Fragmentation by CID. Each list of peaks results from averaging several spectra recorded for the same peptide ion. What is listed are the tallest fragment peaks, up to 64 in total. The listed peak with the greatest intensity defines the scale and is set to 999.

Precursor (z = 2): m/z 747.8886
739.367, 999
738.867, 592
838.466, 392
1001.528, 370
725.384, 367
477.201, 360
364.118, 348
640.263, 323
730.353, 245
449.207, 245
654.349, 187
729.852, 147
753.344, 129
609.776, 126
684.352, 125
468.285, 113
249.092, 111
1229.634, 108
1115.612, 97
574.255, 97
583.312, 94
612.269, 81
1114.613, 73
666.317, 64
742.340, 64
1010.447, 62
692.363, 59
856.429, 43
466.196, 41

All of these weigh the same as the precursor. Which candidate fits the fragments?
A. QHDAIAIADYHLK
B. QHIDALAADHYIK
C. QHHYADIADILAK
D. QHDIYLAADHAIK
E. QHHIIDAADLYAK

Option D: QHDIYLAADHAIK. The b and y ion matches total 2 for A, 2 for B, 1 for C, 8 for D and 1 for E.

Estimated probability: 99%
Ion assignments: 468.285 -> y4 | 583.312 -> y5 | 654.349 -> y6 | 725.384 -> y7 | 838.466 -> y8 | 1001.528 -> y9 | 1114.613 -> y10 | 1229.634 -> y11 | 249.092 -> b2-NH3 | 364.118 -> b3-NH3 | 477.201 -> b4-NH3 | 640.263 -> b5-NH3 | 753.344 -> b6-NH3 | 1010.447 -> b9-NH3 | 574.255 -> b10-NH3(2+) | 609.776 -> b11-NH3(2+) | 666.317 -> b12-NH3(2+) | 738.867 -> prec-H2O(2+) | 739.367 -> prec-NH3(2+) | 1115.612 -> y10 13C